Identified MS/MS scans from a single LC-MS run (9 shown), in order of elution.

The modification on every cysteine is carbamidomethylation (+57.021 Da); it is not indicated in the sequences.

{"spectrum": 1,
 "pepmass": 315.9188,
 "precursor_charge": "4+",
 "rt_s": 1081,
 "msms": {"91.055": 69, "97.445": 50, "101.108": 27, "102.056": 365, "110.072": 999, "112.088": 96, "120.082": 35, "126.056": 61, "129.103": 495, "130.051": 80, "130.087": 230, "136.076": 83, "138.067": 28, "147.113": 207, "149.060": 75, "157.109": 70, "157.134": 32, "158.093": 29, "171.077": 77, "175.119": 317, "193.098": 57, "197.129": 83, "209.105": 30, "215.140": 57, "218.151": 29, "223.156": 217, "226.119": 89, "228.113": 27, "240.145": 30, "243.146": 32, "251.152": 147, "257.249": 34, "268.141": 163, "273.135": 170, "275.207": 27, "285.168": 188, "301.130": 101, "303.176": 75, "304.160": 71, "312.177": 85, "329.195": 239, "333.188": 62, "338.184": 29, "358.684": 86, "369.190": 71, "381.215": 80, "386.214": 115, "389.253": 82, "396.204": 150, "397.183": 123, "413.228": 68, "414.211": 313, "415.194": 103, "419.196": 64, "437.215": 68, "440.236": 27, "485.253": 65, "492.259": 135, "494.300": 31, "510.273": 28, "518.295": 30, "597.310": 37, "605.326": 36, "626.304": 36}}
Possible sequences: {"RQELESENKK": 0.99}
Modifications: none
Theoretical neutral mass: 1259.6470 Da
Measured neutral mass: 1259.646 Da
Order not fixed by the main ion series: R1-Q2, L4-E5
Identified fragments: y(1)-18 (129.10); immonium E (102.06); b(3) (414.21); y(1)-17 (130.09); y(1) (147.11); b(2) (285.17); b(2)-17 (268.14); b(3)-18 (396.20); b(3)-17 (397.18); a(3) (386.21); immonium R-17 (112.09); y(6)-18^2 (358.68); y(3) (389.25); y(5) (605.33); y(4) (518.30); b(4)-17 (510.27); immonium K (101.11); y(2) (275.21)

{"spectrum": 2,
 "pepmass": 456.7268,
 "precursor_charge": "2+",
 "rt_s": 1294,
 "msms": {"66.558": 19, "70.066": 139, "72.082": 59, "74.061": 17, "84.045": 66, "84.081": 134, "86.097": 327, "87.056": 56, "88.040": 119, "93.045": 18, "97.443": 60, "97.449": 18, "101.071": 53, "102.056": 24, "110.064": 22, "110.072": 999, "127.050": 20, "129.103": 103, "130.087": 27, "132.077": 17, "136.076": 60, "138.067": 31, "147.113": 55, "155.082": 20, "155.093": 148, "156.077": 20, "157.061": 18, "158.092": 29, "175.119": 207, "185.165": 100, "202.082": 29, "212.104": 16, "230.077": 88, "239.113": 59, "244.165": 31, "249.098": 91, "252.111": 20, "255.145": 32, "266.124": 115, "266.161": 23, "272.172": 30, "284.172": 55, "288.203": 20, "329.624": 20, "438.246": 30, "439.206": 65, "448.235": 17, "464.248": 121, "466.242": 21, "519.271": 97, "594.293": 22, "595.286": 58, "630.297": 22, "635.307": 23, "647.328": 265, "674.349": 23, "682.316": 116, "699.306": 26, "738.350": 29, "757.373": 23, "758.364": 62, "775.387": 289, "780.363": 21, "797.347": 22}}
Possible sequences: {"HQQACLR": 0.99}
Modifications: only the fixed ones
Theoretical neutral mass: 911.4396 Da
Measured neutral mass: 911.439 Da
Order not fixed by the main ion series: none
Identified fragments: immonium H (110.07); immonium L/I (86.10); y(6) (775.39); y(5) (647.33); y(1) (175.12); b(2) (266.12); y(4) (519.27); b(2)-17 (249.10); immonium Q-17 (84.05); y(6)-17 (758.36); immonium Q (101.07); y(1)-17 (158.09); y(5)-17 (630.30); y(2) (288.20); y(3) (448.24)

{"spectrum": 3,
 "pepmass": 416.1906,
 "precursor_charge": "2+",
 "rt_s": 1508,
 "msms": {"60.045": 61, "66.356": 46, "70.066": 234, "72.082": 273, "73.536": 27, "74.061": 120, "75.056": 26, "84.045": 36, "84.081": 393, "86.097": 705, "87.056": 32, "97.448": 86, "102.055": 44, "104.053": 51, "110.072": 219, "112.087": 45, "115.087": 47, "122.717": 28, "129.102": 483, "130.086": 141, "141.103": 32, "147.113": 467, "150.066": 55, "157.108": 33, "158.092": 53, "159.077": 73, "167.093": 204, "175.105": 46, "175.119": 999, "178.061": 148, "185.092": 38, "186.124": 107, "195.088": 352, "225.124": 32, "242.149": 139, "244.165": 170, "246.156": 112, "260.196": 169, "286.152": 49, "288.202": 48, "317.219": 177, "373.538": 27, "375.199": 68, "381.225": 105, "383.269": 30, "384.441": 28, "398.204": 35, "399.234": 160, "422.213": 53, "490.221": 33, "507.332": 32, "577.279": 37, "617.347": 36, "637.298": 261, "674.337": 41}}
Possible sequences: {"GHFDEAR": 0.99}
Modifications: none
Theoretical neutral mass: 830.3671 Da
Measured neutral mass: 830.367 Da
Order not fixed by the main ion series: G1-H2
Identified fragments: y(1) (175.12); b(2) (195.09); y(5) (637.30); immonium H (110.07); a(2) (167.09); y(2) (246.16); y(3) (375.20); y(1)-17 (158.09); immonium R-17 (112.09); immonium E (102.06); immonium E-18 (84.05); y(1)-18 (157.11); y(4) (490.22)

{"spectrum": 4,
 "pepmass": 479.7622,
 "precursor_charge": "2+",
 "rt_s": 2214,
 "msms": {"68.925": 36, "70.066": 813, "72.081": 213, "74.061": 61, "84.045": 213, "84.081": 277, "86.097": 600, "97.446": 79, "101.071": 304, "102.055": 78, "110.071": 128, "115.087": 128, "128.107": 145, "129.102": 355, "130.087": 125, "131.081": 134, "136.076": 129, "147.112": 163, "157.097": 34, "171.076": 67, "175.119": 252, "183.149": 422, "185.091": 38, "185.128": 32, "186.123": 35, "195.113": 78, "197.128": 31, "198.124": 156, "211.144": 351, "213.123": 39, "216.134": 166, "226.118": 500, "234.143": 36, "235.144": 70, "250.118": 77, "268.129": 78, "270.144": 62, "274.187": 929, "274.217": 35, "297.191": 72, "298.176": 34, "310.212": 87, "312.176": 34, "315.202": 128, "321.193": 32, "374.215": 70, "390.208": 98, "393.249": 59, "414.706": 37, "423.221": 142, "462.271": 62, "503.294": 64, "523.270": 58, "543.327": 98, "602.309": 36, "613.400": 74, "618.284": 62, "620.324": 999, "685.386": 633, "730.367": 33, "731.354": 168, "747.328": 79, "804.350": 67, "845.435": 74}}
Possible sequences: {"LPQPSTTSK": 0.99}
Modifications: none
Theoretical neutral mass: 957.5131 Da
Measured neutral mass: 957.510 Da
Order not fixed by the main ion series: S5-T7
Identified fragments: y(6) (620.32); immonium P (70.07); immonium L/I (86.10); a(2) (183.15); y(1)-18 (129.10); b(2) (211.14); immonium Q (101.07); immonium K-17 (84.08); immonium Q-17 (84.05); y(7)-17 (731.35); y(2)-18 (216.13); y(1) (147.11); y(8)^2 (423.22); y(1)-17 (130.09); y(8) (845.44); immonium T (74.06); y(5) (523.27); y(8)-17^2 (414.71); y(6)-18 (602.31); y(2) (234.14); y(7)-18 (730.37); b(3)-18 (321.19)

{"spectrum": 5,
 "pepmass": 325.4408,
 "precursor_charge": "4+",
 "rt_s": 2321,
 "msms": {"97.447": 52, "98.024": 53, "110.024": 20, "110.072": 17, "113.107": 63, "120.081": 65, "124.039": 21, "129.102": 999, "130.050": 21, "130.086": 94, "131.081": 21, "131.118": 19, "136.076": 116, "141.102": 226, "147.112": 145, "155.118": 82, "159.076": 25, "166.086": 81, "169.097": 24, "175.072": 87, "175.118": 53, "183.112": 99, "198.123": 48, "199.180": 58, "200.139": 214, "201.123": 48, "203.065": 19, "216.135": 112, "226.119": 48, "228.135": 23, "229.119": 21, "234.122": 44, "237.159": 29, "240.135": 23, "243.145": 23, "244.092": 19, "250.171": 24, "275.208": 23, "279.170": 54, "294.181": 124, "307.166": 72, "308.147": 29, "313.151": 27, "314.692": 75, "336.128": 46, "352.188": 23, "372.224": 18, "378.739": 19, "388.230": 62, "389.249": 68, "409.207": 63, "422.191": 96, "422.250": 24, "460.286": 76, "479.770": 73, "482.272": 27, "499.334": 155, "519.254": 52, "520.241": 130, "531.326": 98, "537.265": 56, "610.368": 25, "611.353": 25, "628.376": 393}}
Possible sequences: {"NILDSKPAANKK": 0.99}
Modifications: none
Theoretical neutral mass: 1297.7354 Da
Measured neutral mass: 1297.734 Da
Order not fixed by the main ion series: N1-I2
Identified fragments: y(1)-18 (129.10); y(6) (628.38); a(2) (200.14); y(1) (147.11); y(5) (531.33); y(1)-17 (130.09); y(4) (460.29); y(6)^2 (314.69); y(9)^2 (479.77); y(3) (389.25); internal PAANK (482.27); y(6)-17 (611.35); y(8)^2 (422.25); internal PAA (240.14); y(2) (275.21); b(2) (228.14); y(7)^2 (378.74); y(3)-17 (372.22)

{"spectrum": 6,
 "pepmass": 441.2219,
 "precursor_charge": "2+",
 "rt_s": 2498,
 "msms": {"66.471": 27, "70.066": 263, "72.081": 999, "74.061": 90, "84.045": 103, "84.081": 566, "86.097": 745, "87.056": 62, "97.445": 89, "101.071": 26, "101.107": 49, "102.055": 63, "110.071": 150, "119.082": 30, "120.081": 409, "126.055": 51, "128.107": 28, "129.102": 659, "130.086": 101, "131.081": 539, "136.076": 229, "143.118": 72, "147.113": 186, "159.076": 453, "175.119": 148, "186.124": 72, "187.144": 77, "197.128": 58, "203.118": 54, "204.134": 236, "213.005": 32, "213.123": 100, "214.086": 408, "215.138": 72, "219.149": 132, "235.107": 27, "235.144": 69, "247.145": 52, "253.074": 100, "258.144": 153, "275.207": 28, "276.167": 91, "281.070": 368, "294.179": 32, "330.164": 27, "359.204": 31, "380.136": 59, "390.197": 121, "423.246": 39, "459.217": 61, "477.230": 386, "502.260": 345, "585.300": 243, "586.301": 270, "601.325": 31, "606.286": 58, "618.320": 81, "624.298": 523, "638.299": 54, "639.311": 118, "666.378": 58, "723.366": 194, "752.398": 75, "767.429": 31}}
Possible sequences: {"SAVFSGEGK": 0.99}
Modifications: none
Theoretical neutral mass: 880.4290 Da
Measured neutral mass: 880.429 Da
Order not fixed by the main ion series: S1-A2, G6-E7
Identified fragments: immonium V (72.08); y(1)-18 (129.10); immonium K-17 (84.08); a(2) (131.08); y(6) (624.30); b(2) (159.08); immonium F (120.08); y(5) (477.23); y(2) (204.13); y(7) (723.37); y(1) (147.11); b(3) (258.14); y(4) (390.20); immonium E-18 (84.05); y(1)-17 (130.09); y(2)-18 (186.12); immonium E (102.06); y(5)-18 (459.22); y(6)-18 (606.29); immonium K (101.11)

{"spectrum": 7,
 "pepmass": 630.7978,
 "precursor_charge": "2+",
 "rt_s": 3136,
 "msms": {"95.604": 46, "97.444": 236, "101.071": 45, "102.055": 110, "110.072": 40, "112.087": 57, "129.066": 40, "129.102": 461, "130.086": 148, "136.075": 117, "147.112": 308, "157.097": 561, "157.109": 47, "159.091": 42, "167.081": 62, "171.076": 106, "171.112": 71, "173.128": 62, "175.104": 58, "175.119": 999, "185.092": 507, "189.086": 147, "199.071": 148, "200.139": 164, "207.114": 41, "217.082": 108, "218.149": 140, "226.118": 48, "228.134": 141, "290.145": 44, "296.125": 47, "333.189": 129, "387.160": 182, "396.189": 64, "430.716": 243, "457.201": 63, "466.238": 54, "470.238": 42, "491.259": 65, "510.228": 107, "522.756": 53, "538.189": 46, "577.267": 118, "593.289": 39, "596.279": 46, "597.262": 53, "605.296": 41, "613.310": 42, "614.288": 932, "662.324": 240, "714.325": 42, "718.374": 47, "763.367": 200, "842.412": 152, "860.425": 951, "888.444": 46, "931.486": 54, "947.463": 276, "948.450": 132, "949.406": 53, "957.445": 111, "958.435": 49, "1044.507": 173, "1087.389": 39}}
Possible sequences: {"ESPSPTGNSAWK": 0.99}
Modifications: none
Theoretical neutral mass: 1259.5782 Da
Measured neutral mass: 1259.581 Da
Order not fixed by the main ion series: E1-S2, S9-A10
Identified fragments: y(8) (860.43); y(1)-18 (129.10); y(1) (147.11); y(9) (947.46); y(8)^2 (430.72); y(6) (662.32); y(7) (763.37); y(10) (1044.51); y(8)-18 (842.41); b(2)-18 (199.07); y(1)-17 (130.09); a(2) (189.09); y(2) (333.19); a(1) (102.06); b(2) (217.08); y(4) (491.26); internal PTGNS (457.20); y(10)^2 (522.76); b(3)-18 (296.13); immonium W (159.09); y(5) (605.30)

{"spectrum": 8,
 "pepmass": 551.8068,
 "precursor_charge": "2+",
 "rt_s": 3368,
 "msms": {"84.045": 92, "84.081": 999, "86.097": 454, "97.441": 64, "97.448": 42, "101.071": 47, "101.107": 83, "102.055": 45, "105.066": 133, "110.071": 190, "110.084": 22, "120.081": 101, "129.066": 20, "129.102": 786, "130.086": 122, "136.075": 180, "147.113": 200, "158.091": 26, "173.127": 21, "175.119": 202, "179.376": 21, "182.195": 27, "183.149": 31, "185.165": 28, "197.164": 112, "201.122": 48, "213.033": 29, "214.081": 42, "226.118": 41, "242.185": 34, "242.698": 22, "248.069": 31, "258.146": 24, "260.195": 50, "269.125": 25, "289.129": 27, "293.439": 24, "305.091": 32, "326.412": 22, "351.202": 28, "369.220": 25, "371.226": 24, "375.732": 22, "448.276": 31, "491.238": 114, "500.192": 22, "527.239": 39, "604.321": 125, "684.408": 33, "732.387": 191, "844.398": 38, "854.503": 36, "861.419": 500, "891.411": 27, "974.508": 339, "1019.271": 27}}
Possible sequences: {"KLEQLNAMR": 0.99}
Modifications: none
Theoretical neutral mass: 1101.5965 Da
Measured neutral mass: 1101.599 Da
Order not fixed by the main ion series: N6-M8
Identified fragments: immonium K-17 (84.08); y(7) (861.42); immonium L/I (86.10); y(8) (974.51); y(1) (175.12); y(6) (732.39); y(5) (604.32); y(4) (491.24); immonium E-18 (84.05); a(1) (101.11); immonium Q (101.07); immonium E (102.06); y(7)-17 (844.40); b(2) (242.19); y(2)-17 (289.13); y(1)-17 (158.09); b(3) (371.23)

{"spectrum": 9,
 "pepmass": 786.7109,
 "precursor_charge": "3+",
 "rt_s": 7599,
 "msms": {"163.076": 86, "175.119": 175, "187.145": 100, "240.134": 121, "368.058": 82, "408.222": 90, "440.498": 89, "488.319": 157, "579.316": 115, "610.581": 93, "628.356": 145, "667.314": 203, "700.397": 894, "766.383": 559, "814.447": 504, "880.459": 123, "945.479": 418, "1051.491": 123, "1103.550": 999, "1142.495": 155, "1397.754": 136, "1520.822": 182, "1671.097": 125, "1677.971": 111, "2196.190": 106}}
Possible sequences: {"SHSNQLVTDCISAMNPDTVLR": 0.90}
Modifications: only the fixed ones
Theoretical neutral mass: 2357.1104 Da
Measured neutral mass: 2357.111 Da
Order not fixed by the main ion series: S1-L6, T8-C10, S12-A13, P16-D17, T18-L20
Identified fragments: y(10) (1103.55); y(6) (700.40); b(7) (766.38); y(7) (814.45); y(8) (945.48); b(6) (667.31); y(1) (175.12); y(4) (488.32); b(10) (1142.50)

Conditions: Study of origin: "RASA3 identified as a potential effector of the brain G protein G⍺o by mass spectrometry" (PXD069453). Origin (species): Mus musculus. The protein sample was treated with trypsin for digestion. MS/MS on Q Exactive Plus, fragmentation by HCD.